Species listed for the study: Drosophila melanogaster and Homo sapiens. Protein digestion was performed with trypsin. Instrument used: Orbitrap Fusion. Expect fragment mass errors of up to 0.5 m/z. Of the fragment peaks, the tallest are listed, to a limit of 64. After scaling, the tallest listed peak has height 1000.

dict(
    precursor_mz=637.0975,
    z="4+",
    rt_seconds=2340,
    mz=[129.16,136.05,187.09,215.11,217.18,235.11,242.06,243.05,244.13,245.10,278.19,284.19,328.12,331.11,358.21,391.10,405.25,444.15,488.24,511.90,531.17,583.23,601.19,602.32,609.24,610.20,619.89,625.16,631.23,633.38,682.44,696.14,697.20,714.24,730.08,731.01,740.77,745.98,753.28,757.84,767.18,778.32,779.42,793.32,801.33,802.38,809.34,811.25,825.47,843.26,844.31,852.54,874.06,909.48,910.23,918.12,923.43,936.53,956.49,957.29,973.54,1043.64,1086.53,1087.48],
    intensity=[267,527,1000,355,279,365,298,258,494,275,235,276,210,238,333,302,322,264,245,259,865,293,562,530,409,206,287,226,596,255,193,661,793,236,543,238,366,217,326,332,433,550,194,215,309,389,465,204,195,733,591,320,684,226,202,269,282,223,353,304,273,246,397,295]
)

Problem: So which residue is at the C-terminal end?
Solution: K = lysine.

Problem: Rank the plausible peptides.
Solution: KDPFILEILQYVYNISPEVHK (confident)

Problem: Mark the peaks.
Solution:
ion	m/z
imm. Y	136.05
b2	244.13
y2	284.19
y7++	405.25
b4	488.24
b5-H2O	583.23
b5	601.19
y5	609.24
y5 isotope	610.20
y6	696.14
b6	714.24
y7	809.34
b7-H2O	825.47
b7	843.26
y8	923.43
b8	956.49
y9	1086.53
y9 isotope	1087.48

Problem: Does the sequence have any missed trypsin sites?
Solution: Yes; the enzyme missed 1, after K1.

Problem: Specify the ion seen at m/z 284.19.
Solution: m/z 284.19 represents y2, namely the last 2 residues (HK), charge 1+.

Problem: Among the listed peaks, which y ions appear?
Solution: y2, y5, y6, y7, y8 and y9.

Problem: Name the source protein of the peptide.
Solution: V-type proton ATPase subunit G (Vha13, Q9XZH6, Drosophila melanogaster), residues 92 to 112.